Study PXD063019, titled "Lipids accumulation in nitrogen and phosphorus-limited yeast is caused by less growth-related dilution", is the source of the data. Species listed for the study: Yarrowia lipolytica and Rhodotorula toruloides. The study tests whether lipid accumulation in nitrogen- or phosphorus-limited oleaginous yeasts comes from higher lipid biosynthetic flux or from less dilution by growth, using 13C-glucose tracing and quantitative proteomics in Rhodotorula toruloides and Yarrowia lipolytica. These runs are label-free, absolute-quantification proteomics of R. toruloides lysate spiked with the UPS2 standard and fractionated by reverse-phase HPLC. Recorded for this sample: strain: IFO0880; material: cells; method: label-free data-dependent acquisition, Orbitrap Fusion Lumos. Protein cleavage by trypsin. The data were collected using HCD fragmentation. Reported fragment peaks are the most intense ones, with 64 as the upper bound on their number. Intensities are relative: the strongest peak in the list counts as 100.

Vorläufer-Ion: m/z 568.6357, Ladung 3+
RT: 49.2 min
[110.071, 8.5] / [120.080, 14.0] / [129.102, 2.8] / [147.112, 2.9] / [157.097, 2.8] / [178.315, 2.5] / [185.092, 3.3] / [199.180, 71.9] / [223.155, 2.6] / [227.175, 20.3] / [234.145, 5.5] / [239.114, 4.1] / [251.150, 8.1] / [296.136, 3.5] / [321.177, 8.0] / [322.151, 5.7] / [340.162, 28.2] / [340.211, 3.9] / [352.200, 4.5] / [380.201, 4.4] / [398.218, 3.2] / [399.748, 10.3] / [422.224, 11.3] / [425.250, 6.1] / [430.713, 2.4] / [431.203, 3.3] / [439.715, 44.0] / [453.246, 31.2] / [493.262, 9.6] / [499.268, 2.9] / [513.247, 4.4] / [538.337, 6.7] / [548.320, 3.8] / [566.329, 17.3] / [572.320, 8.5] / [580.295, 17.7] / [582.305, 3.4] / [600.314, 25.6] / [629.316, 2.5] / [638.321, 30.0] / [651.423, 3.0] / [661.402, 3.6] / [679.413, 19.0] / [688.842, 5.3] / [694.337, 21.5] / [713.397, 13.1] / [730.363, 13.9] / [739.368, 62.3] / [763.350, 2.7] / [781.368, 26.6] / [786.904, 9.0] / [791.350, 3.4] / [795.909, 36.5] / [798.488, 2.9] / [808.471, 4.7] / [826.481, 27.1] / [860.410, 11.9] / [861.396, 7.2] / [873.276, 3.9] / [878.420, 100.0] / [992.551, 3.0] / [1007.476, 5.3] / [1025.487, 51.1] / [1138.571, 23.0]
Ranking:
- IITTHLFPSNSATSSK - 99%
Molecular formula: C75H122N20O25 | Calculated mass: 1702.8890 Da | Bond coverage: 15 of 15
What each peak is:
[110.071, 8.5] imm(H) / [120.080, 14.0] imm(F) / [129.102, 2.8] y1-H2O / [147.112, 2.9] y1 / [157.097, 2.8] internal PS-CO / [178.315, 2.5] unknown / [185.092, 3.3] internal PS / [199.180, 71.9] a2 / [223.155, 2.6] internal HL-CO / [227.175, 20.3] b2 / [234.145, 5.5] y2 / [239.114, 4.1] internal TH / [251.150, 8.1] internal HL / [296.136, 3.5] unknown / [321.177, 8.0] y3 / [322.151, 5.7] internal TTH-H2O / [340.162, 28.2] internal TTH / [340.211, 3.9] b6(2+) / [352.200, 4.5] internal THL / [380.201, 4.4] unknown / [398.218, 3.2] internal HLF / [399.748, 10.3] unknown / [422.224, 11.3] y4 / [425.250, 6.1] unknown / [430.713, 2.4] y9-H2O(2+) / [431.203, 3.3] y9-NH3(2+) / [439.715, 44.0] y9(2+) / [453.246, 31.2] internal ITTH / [493.262, 9.6] y5 / [499.268, 2.9] internal THLF / [513.247, 4.4] y10(2+) / [538.337, 6.7] a5 / [548.320, 3.8] b5-H2O / [566.329, 17.3] b5 / [572.320, 8.5] unknown / [580.295, 17.7] y6 / [582.305, 3.4] unknown / [600.314, 25.6] unknown / [629.316, 2.5] y12-H2O(2+) / [638.321, 30.0] y12(2+) / [651.423, 3.0] a6 / [661.402, 3.6] b6-H2O / [679.413, 19.0] b6 / [688.842, 5.3] y13(2+) / [694.337, 21.5] y7 / [713.397, 13.1] unknown / [730.363, 13.9] y14-H2O(2+) / [739.368, 62.3] y14(2+) / [763.350, 2.7] y8-H2O / [781.368, 26.6] y8 / [786.904, 9.0] y15-H2O(2+) / [791.350, 3.4] unknown / [795.909, 36.5] y15(2+) / [798.488, 2.9] a7 / [808.471, 4.7] b7-H2O / [826.481, 27.1] b7 / [860.410, 11.9] y9-H2O / [861.396, 7.2] y9-NH3 / [873.276, 3.9] unknown / [878.420, 100.0] y9 / [992.551, 3.0] b9-H2O / [1007.476, 5.3] y10-H2O / [1025.487, 51.1] y10 / [1138.571, 23.0] y11